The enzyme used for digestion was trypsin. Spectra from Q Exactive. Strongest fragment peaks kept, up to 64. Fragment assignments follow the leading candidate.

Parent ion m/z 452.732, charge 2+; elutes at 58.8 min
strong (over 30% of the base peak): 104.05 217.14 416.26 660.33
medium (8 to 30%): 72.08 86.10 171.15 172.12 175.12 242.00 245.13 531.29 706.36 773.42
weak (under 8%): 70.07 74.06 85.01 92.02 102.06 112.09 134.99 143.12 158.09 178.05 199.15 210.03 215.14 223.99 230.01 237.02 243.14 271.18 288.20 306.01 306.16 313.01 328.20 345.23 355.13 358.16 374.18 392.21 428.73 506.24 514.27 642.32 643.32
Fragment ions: 175.12 y1, 288.20 y2, 345.23 y3, 416.26 y4, 531.29 y5, 660.33 y6, 773.42 y7, 245.13 b2, 374.18 b3, 158.09 y1-NH3, 271.18 y2-NH3, 328.20 y3-NH3, 514.27 y5-NH3, 642.32 y6-H2O, 217.14 a2, 215.14 internal LE-CO, 243.14 internal LE, 358.16 internal LED, 86.10 imm. L/I, 102.06 imm. E, 104.05 imm. M, 112.09 imm. R-NH3
Candidates, best first: {"MLEDAGLR": 0.99}
Formula: C37H65N11O13S | Calculated mass: 903.4484 Da | Intensity explained: 78% | Bonds covered: 7 of 7 | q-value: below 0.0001 | Precursor neutral mass: 903.449 Da